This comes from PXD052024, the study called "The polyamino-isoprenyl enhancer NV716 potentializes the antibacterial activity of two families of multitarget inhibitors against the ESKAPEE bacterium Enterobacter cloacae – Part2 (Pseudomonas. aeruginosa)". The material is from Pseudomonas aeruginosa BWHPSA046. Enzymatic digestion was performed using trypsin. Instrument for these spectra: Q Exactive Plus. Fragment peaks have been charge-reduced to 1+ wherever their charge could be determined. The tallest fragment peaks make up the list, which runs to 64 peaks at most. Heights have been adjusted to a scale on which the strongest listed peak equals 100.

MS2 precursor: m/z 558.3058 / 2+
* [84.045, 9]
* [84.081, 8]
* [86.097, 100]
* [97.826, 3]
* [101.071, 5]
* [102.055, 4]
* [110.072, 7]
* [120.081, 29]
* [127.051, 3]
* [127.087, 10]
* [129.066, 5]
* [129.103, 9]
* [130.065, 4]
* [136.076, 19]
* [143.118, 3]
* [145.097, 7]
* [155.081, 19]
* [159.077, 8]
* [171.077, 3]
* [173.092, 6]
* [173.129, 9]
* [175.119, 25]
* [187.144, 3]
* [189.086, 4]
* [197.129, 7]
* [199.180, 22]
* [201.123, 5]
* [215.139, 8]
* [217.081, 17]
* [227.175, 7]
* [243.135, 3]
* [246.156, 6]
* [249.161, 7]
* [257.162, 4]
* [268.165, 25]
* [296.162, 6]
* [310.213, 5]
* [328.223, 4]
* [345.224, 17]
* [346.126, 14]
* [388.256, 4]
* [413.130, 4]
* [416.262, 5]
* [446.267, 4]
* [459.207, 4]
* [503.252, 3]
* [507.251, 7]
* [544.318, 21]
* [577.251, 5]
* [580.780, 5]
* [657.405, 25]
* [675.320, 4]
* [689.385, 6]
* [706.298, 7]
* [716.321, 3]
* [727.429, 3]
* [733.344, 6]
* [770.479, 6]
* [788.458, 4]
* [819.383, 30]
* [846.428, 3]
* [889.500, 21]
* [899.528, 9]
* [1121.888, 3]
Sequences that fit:
1) TDELIQAVAR (prob. 0.99)
PTMs: none
Molecular formula: C47H82N14O17
Share of listed intensity explained: 42%
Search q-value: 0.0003
Precursor neutral mass: 1114.597 Da
Peaks accounted for:
* [84.045, 9] <immonium E-H2O>
* [84.081, 8] <n/a>
* [86.097, 100] <immonium L/I>
* [97.826, 3] <n/a>
* [101.071, 5] <immonium Q>
* [102.055, 4] <immonium E>
* [110.072, 7] <n/a>
* [120.081, 29] <n/a>
* [127.051, 3] <n/a>
* [127.087, 10] <n/a>
* [129.066, 5] <n/a>
* [129.103, 9] <n/a>
* [130.065, 4] <n/a>
* [136.076, 19] <n/a>
* [143.118, 3] <n/a>
* [145.097, 7] <n/a>
* [155.081, 19] <n/a>
* [159.077, 8] <n/a>
* [171.077, 3] <n/a>
* [173.092, 6] <n/a>
* [173.129, 9] <n/a>
* [175.119, 25] <y(1)>
* [187.144, 3] <n/a>
* [189.086, 4] <a(2)>
* [197.129, 7] <n/a>
* [199.180, 22] <n/a>
* [201.123, 5] <n/a>
* [215.139, 8] <n/a>
* [217.081, 17] <b(2)>
* [227.175, 7] <n/a>
* [243.135, 3] <n/a>
* [246.156, 6] <y(2)>
* [249.161, 7] <n/a>
* [257.162, 4] <n/a>
* [268.165, 25] <n/a>
* [296.162, 6] <n/a>
* [310.213, 5] <n/a>
* [328.223, 4] <n/a>
* [345.224, 17] <y(3)>
* [346.126, 14] <b(3)>
* [388.256, 4] <n/a>
* [413.130, 4] <n/a>
* [416.262, 5] <y(4)>
* [446.267, 4] <n/a>
* [459.207, 4] <b(4)>
* [503.252, 3] <n/a>
* [507.251, 7] <n/a>
* [544.318, 21] <y(5)>
* [577.251, 5] <n/a>
* [580.780, 5] <n/a>
* [657.405, 25] <y(6)>
* [675.320, 4] <n/a>
* [689.385, 6] <n/a>
* [706.298, 7] <n/a>
* [716.321, 3] <n/a>
* [727.429, 3] <n/a>
* [733.344, 6] <n/a>
* [770.479, 6] <y(7)>
* [788.458, 4] <n/a>
* [819.383, 30] <n/a>
* [846.428, 3] <n/a>
* [889.500, 21] <n/a>
* [899.528, 9] <y(8)>
* [1121.888, 3] <n/a>